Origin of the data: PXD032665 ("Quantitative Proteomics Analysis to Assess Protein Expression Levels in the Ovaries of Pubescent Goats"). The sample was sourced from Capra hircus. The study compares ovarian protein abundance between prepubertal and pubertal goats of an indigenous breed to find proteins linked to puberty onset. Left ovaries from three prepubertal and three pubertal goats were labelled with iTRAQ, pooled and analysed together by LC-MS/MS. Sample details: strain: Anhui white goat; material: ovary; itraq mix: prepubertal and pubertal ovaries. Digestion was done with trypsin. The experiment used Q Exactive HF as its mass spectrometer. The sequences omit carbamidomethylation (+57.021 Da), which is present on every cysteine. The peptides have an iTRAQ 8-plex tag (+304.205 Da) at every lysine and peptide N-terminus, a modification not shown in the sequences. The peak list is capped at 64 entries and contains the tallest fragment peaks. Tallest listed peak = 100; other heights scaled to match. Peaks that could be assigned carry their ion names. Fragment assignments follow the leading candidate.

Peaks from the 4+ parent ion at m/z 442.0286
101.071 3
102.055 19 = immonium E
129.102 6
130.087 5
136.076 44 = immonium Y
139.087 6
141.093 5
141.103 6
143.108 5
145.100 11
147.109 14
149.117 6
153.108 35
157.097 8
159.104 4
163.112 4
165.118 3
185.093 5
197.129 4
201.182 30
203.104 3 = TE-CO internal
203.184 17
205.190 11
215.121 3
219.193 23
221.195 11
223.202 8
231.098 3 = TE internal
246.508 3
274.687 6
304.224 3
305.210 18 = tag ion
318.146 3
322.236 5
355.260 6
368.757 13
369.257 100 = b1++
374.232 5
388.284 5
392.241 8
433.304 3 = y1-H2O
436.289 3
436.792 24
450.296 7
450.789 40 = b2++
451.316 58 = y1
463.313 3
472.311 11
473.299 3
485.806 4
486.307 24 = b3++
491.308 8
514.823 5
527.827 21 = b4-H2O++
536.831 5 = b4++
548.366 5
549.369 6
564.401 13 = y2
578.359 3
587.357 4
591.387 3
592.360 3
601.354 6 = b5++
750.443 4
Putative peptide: KYATELK
Certainty: 99%
Lower-ranked matches: none
Mods: only the fixed ones
Molecular formula: C60[13C]21H137N18[15N]3O21
Precursor error: -3.4 ppm